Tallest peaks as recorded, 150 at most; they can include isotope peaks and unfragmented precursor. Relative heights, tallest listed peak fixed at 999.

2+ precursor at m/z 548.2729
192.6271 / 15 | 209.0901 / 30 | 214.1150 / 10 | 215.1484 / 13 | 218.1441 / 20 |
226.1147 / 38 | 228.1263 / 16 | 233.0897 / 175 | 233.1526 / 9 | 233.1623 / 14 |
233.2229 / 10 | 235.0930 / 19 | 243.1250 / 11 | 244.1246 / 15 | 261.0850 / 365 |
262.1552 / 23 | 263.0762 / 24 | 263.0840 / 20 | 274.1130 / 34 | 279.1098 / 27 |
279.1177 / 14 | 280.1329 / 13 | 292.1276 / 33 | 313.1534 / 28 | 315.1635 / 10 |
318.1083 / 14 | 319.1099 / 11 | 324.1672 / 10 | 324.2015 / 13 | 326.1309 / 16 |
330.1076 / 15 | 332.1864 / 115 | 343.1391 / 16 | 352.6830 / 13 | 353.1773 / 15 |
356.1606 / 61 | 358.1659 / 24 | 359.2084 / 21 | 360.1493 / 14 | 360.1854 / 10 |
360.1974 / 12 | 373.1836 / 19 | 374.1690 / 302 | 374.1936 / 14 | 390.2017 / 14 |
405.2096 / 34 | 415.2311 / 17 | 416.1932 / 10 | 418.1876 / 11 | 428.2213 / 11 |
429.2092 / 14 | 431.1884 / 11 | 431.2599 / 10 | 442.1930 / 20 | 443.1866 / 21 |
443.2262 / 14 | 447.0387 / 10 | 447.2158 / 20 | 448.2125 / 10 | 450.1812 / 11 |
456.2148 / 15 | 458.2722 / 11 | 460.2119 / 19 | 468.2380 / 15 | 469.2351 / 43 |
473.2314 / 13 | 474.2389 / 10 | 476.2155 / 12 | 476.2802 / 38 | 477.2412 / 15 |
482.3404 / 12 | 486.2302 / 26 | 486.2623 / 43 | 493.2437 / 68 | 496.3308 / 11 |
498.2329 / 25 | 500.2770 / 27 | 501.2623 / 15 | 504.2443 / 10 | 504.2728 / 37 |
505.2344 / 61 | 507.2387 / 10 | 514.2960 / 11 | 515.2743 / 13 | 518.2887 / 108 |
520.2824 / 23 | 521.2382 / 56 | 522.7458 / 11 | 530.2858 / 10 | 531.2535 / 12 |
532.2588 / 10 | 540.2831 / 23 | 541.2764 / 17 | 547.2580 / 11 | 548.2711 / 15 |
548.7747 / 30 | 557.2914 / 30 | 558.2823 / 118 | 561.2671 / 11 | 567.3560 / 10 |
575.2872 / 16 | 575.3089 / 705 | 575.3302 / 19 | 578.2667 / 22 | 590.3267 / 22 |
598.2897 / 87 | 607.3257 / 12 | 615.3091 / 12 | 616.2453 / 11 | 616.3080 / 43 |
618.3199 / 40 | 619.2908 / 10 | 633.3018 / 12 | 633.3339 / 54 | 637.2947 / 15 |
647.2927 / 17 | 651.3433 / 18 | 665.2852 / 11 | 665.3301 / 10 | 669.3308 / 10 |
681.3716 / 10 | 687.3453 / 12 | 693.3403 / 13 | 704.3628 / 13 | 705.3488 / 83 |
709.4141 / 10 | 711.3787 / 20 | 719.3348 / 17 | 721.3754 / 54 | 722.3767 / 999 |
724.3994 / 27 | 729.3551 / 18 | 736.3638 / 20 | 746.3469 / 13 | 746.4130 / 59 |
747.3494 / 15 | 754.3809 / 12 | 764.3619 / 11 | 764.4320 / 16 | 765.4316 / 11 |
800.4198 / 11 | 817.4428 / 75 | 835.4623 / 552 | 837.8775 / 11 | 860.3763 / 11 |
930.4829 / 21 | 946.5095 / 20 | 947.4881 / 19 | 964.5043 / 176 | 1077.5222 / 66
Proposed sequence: MELFGSVNKA
Probability correct: 0.99
Competing matches: none
Calculated monoisotopic mass: 1094.5430 Da
Error: -10.7 ppm
Share of listed intensity explained: 68%
Measured neutral mass: 1094.531 Da
Order not shown by the fragments: K9-A10
Peak annotations: 214.1150 internal-VN, 218.1441 y2, 226.1147 internal-GSV-H2O, 233.0897 a2, 244.1246 internal-GSV, 261.0850 b2, 292.1276 internal-FGS, 315.1635 y3-NH3, 332.1864 y3, 352.6830 y7-H2O++, 353.1773 y7-NH3++, 356.1606 b3-H2O, 358.1659 internal-GSVN, 374.1690 b3, 390.2017 internal-ELF, 405.2096 internal-LFGS, 431.2599 y4, 493.2437 a4, 500.2770 y5-H2O, 501.2623 y5-NH3, 518.2887 y5, 521.2382 b4, 548.2711 prec++, 557.2914 y6-H2O, 558.2823 y6-NH3, 575.3089 y6, 578.2667 b5, 637.2947 a6, 647.2927 b6-H2O, 665.2852 b6, 704.3628 y7-H2O, 705.3488 y7-NH3, 722.3767 y7, 736.3638 a7, 746.3469 b7-H2O, 764.3619 b7, 817.4428 y8-H2O, 835.4623 y8, 860.3763 b8-H2O, 947.4881 y9-NH3, 964.5043 y9

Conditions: Cleaved with trypsin.